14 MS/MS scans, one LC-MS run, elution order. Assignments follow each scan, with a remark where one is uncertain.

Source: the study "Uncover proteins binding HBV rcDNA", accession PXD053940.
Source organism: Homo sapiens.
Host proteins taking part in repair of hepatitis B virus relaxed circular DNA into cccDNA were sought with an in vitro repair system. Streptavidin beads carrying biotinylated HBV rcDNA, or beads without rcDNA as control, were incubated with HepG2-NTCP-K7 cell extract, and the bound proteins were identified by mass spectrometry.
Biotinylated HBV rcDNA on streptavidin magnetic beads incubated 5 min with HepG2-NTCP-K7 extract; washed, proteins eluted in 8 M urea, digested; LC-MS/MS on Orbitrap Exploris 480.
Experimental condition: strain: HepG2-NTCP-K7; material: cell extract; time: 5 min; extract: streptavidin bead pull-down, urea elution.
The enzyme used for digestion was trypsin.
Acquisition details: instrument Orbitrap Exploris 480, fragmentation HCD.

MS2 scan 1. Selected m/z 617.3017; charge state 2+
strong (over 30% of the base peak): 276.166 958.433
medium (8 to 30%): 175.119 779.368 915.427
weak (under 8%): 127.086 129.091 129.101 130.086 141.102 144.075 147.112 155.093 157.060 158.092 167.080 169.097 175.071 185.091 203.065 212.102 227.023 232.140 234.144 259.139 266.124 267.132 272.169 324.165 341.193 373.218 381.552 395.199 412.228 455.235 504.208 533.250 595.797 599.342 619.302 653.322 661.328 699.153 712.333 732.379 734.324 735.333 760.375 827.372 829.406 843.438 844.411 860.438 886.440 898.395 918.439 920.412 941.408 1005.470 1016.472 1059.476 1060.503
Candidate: [Carbamyl]-APSRPYQDTR
Confidence: 0.35
Explained peaks:
y1-17 158.092
PS-18 internal 167.080
y1 175.119
PS internal 185.091
b2 212.102
y2-17 259.139
y2 276.166
PSR internal 341.193
b4 455.235
PYQD internal 504.208
y6 779.368
y7-17 918.439
b8-17 941.408
b8 958.433
y8-17 1005.470
b9 1059.476

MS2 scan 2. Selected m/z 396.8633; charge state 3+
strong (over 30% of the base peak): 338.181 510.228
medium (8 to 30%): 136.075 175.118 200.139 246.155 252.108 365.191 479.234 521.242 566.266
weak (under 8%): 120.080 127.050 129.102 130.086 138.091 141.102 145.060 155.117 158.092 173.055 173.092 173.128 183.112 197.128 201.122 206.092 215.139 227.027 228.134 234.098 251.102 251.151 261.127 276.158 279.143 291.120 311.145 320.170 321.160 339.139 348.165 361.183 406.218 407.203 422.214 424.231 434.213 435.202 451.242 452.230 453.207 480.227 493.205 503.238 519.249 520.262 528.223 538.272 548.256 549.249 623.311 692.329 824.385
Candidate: [Carbamidomethyl]-GIHNSIGDYR
Confidence: 0.70
Explained peaks:
imm Y 136.075
GD-28 internal 145.060
y1-17 158.092
GD internal 173.055
SI-28 internal 173.128
y1 175.118
SI-18 internal 183.112
a2 200.139
SI internal 201.122
b2 228.134
IH internal 251.151
HN internal 252.108
y2-18 320.170
y2 338.181
HNS internal 339.139
b3 365.191
a4 451.242
y3 453.207
b4 479.234
y4-17 493.205
y4 510.228
a5 538.272
b5-18 548.256
b5 566.266
y5 623.311
y6-18 692.329
y7 824.385

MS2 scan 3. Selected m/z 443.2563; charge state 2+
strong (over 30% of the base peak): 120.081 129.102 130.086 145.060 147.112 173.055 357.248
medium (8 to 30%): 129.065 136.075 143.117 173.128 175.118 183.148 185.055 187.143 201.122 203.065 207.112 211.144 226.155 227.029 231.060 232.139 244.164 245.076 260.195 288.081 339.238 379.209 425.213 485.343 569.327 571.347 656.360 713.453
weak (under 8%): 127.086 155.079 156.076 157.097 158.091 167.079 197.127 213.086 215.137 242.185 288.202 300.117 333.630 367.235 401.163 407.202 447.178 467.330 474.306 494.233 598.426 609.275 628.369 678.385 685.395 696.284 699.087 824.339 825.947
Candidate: [Carbamyl]-EDIKPLK
Confidence: 0.90
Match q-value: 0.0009; Protein match: DNA topoisomerase 1 (TOP1, P11387); Position in protein: 131-137; Organism: Homo sapiens; Order not fixed by the main ion series: none
Explained peaks:
y1-18 129.102
y1-17 130.086
a1 145.060
y1 147.112
b1 173.055
y2-18 242.185
y2 260.195
b2 288.081
y3-18 339.238
y3 357.248
b3 401.163
y4-18 467.330
y4 485.343
y5 598.426
y6 713.453

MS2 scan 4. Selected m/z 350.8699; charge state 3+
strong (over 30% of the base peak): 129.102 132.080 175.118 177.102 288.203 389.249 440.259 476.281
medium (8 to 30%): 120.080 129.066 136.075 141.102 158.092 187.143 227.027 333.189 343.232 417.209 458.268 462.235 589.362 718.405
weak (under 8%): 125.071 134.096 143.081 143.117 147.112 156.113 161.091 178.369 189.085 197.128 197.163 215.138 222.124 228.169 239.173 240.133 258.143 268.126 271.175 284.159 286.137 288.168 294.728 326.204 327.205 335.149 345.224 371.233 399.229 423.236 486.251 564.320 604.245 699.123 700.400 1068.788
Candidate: [Carbamidomethyl]-FKELSTLR
Confidence: 0.70
Explained peaks:
imm F 120.080
y1-17 158.092
ST-28 internal 161.091
y1 175.118
a1 177.102
TL-28 internal 187.143
ST internal 189.085
y5(3+) 197.128
TL internal 215.138
KE-18 internal 240.133
KE internal 258.143
y2-17 271.175
b4(2+) 288.168
y2 288.203
b2 333.189
y3-18 371.233
y3 389.249
y4-18 458.268
b3 462.235
y4 476.281
y5 589.362
y6-18 700.400
y6 718.405

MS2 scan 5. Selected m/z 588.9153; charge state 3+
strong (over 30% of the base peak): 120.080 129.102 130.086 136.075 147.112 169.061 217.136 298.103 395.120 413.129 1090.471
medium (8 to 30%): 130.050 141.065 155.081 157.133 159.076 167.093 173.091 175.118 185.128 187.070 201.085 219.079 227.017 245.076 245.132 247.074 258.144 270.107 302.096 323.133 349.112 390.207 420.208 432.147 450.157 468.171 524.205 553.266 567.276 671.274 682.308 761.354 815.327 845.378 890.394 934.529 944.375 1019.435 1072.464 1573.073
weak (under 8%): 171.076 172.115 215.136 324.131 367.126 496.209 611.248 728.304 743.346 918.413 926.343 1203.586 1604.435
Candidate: EGEDMIAEEH[Carbamidomethyl]FGSEK
Confidence: 0.75
Explained peaks:
imm F 120.080
y1-18 129.102
y1-17 130.086
y1 147.112
IA-28 internal 157.133
a2 159.076
b2-18 169.061
y3-18(2+) 173.091
IA internal 185.128
b2 187.070
AE internal 201.085
MI-28 internal 217.136
DM-28 internal 219.079
ED internal 245.076
MI internal 245.132
DM internal 247.074
y2-18 258.144
b3-18 298.103
GED internal 302.096
EH[Carbamidomethyl] internal 324.131
b4-18 413.129
y4 420.208
AEEH[Carbamidomethyl] internal 524.205
y5 567.276
y6-18 743.346
y6 761.354
y7 890.394
y8 1019.435
y9-18 1072.464
y9 1090.471

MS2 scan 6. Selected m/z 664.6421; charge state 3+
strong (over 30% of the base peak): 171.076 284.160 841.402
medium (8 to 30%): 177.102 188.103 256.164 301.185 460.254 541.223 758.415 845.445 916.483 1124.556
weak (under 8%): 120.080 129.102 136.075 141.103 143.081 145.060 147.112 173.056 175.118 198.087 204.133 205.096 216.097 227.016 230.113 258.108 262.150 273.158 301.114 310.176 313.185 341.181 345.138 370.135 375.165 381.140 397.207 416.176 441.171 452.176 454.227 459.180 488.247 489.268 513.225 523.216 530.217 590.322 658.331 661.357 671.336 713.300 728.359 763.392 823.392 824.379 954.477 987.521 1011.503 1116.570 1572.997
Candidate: [Carbamyl]-EQSAAMSQEAASPATVQSR
Confidence: 0.90
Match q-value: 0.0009; Protein match: Keratin, type I cytoskeletal 23 (KRT23, Q9C075); Position in protein: 265-283; Organism: Homo sapiens; Order not fixed by the main ion series: S3-A4, M6-Q8, T15-Q17
Explained peaks:
a1 145.060
b1 173.056
y1 175.118
y2 262.150
b2 301.114
b3-18 370.135
b4-18 441.171
b4 459.180
b5 530.217
y5 590.322
y6 661.357
y7 758.415
y8 845.445
y9 916.483
y10 987.521
y11 1116.570

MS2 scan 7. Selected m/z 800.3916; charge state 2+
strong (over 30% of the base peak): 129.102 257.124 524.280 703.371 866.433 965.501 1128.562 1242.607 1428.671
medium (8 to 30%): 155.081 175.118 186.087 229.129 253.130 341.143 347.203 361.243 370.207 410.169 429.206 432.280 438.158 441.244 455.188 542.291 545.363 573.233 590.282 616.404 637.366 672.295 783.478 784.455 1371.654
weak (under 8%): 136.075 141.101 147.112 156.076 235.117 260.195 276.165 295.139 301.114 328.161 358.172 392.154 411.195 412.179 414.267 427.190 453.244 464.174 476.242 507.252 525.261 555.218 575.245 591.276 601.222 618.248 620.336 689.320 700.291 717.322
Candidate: [Carbamyl]-KGENYVYINEATR
Confidence: 0.75
Alternative assignments: K[Carbamyl]GENYVYINEATR (confidence 0.15)
These differ only in where the modification sits.
Protein match: Epiplakin (EPPK1, P58107); Position in protein: 1762-1774; Organism: Homo sapiens
Explained peaks (best match):
imm Y 136.075
y1 175.118
b2 229.129
y2 276.165
GEN internal 301.114
b3-17 341.143
y3 347.203
b3 358.172
b4-17 455.188
GENY internal 464.174
y4 476.242
y5 590.282
b5-17 618.248
y6 703.371
b6-17 717.322
y7 866.433
y8 965.501
y9 1128.562
y10 1242.607
y11 1371.654
y12 1428.671

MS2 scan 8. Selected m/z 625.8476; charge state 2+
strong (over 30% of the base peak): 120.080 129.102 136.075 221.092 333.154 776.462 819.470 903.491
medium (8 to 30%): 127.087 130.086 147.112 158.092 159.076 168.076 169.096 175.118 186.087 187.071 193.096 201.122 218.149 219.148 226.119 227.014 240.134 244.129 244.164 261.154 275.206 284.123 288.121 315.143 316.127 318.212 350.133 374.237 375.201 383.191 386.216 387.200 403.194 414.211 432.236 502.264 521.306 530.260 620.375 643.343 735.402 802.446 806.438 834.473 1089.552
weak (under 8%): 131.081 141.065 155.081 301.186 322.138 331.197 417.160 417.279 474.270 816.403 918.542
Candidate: QGFVPAAYVK[Carbamyl]K
Confidence: 0.90
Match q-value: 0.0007; Protein match: Spectrin alpha chain, non-erythrocytic 1 (SPTAN1, Q13813); Position in protein: 1013-1023; Organism: Homo sapiens; Order not fixed by the main ion series: Q1-G2, P5-Y8
Explained peaks:
imm F 120.080
y1-18 129.102
y1-17 130.086
imm Y 136.075
y1 147.112
a2 158.092
b2-18 168.076
b2 186.087
PAA internal 240.134
y2-17 301.186
b3-18 315.143
b3-17 316.127
y2 318.212
b3 333.154
PAAY internal 403.194
b4-18 414.211
y3 417.279
PAAYV internal 502.264
y7-17 802.446
b8-18 816.403
y7 819.470
y8 918.542

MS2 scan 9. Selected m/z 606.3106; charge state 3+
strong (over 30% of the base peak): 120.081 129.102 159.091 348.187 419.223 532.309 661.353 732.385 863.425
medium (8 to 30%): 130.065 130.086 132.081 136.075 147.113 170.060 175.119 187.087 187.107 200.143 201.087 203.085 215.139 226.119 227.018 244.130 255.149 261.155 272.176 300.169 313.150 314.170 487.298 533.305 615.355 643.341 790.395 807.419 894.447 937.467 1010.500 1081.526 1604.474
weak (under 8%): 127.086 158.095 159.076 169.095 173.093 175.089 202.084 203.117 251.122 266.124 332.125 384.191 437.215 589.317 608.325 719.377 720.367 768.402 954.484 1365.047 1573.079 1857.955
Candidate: WLK[Carbamyl]HQAFMAELASNK
Confidence: 0.90
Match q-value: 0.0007; Protein match: Spectrin beta chain, non-erythrocytic 1 (SPTBN1, Q01082); Position in protein: 1313-1327; Organism: Homo sapiens; Order not fixed by the main ion series: W1-L2, K3-H4
Explained peaks:
imm F 120.081
y1-18 129.102
y1-17 130.086
y1 147.113
AS internal 159.076
imm W 159.091
AE-28 internal 173.093
MA-28 internal 175.089
AE internal 201.087
MA internal 203.085
y2-17 244.130
y2 261.155
HQ internal 266.124
a2 272.176
b2 300.169
AEL internal 314.170
MAE internal 332.125
y3 348.187
y4 419.223
y5 532.309
b4 608.325
y6-18 643.341
y6 661.353
y7 732.385
b6-17 790.395
b6 807.419
y8 863.425
b7-17 937.467
b7 954.484
y9 1010.500
y10 1081.526

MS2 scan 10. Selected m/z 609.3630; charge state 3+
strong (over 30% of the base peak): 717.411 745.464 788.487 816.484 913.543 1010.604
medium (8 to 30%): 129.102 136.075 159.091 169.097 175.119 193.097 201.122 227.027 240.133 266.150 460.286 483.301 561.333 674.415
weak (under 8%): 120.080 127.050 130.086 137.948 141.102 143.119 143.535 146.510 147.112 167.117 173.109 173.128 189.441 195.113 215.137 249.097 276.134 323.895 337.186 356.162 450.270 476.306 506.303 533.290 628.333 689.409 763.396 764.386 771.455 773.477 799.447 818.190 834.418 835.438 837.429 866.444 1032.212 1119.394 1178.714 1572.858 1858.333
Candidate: [Carbamyl]-GLLRPHVPPAAITTLAR
Confidence: 0.85
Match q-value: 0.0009; Protein match: Dedicator of cytokinesis protein 7 (DOCK7, Q96N67); Position in protein: 311-327; Organism: Homo sapiens; Order not fixed by the main ion series: G1-R4, P5-H6, T14-A16
Explained peaks:
PA-28 internal 141.102
PP-28 internal 167.117
PA internal 169.097
y1 175.119
PP internal 195.113
IT internal 215.137
PAA internal 240.133
PPA internal 266.150
PPAA internal 337.186
PPAAI internal 450.270
y4 460.286
b4 483.301
y5 561.333
y6 674.415
b6 717.411
y7 745.464
a7 788.487
b7-17 799.447
b7 816.484
b8 913.543
b9 1010.604

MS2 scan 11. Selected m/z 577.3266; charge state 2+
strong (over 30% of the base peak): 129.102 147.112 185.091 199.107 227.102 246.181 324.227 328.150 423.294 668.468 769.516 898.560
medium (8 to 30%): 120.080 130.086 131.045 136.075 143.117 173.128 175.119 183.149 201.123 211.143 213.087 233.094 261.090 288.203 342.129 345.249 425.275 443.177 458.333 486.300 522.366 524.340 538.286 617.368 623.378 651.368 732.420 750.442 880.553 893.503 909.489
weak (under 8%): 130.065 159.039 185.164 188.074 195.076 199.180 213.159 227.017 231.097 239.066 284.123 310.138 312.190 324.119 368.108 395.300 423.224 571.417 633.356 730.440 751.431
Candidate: [Carbamyl]-DPETPIIVVK
Confidence: 0.80
Explained peaks:
y1-18 129.102
y1-17 130.086
a1 131.045
y1 147.112
b1 159.039
y2 246.181
PET-18 internal 310.138
TPI internal 312.190
PII internal 324.227
PET internal 328.150
y3 345.249
PIIV internal 423.294
TPII internal 425.275
y4 458.333
PIIVV internal 522.366
PETPI internal 538.286
y5 571.417
PETPII internal 651.368
y6 668.468
y7 769.516
y8-18 880.553
y8 898.560

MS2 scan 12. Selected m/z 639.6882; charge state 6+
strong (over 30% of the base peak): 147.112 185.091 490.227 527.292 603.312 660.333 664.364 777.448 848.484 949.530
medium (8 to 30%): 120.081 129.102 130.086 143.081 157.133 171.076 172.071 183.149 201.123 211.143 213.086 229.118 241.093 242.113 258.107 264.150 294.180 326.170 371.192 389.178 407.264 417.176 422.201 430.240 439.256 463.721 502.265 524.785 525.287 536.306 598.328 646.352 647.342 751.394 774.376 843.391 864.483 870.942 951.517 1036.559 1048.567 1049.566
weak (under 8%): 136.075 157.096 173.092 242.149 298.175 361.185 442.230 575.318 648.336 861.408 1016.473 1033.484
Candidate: DPILVSLRPGSELLRPHPLPAERPIFNSMAPASPR picked at isotope +2
Confidence: 0.60
Explained peaks:
imm F 120.081
a2 185.091
b2 213.086
y5(2+) 264.150
a3 298.175
b3 326.170
y4 430.240
b4 439.256
y5 527.292
y6 598.328
y16(2+) 870.942

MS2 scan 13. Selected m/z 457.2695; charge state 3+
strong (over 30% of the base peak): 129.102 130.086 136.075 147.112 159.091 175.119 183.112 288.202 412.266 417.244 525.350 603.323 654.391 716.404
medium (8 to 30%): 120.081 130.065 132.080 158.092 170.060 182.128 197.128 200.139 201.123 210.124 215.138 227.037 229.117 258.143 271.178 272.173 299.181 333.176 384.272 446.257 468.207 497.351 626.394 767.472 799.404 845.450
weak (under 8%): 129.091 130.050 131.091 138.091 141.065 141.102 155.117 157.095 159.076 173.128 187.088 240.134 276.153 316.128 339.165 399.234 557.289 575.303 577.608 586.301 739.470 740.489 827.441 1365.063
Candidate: RAALLELWELR
Confidence: 0.99
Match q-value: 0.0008; Protein match: Spectrin alpha chain, non-erythrocytic 1 (SPTAN1, Q13813); Position in protein: 449-459; Organism: Homo sapiens; Order not fixed by the main ion series: R1-A3
Explained peaks:
y1-17 158.092
imm W 159.091
y1 175.119
y2-17 271.178
y2 288.202
b3 299.181
WE internal 316.128
a4 384.272
y3-18 399.234
b4 412.266
y3 417.244
a5 497.351
b5 525.350
y4-17 586.301
y4 603.323
a6 626.394
b6 654.391
y5 716.404
b7 767.472
y6-18 827.441
y6 845.450

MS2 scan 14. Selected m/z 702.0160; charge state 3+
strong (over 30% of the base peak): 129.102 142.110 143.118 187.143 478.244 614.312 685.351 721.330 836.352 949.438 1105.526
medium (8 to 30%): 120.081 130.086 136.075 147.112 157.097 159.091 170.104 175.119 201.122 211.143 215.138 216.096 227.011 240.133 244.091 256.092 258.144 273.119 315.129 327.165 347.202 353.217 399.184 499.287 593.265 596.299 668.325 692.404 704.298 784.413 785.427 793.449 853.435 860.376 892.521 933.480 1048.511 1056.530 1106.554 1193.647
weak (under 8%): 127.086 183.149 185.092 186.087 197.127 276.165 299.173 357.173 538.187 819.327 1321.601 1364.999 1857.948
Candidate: [Carbamidomethyl]-LSLQDAVSQGVIDQDMATR
Confidence: 0.70
Explained peaks:
GV-28 internal 129.102
a1 143.118
GV internal 157.097
y1 175.119
QG internal 186.087
SL internal 201.122
SQ internal 216.096
b2-18 240.133
QD internal 244.091
b2 258.144
SQG internal 273.119
y2 276.165
QDA internal 315.129
y3 347.202
b3-18 353.217
LQD internal 357.173
y4 478.244
b4 499.287
y5 593.265
b5-18 596.299
b5 614.312
b6-17 668.325
b6 685.351
y6-17 704.298
y6 721.330
b7 784.413
y7-17 819.327
y7 836.352
b8-18 853.435
y8 949.438
y9 1048.511
b10 1056.530
y10 1105.526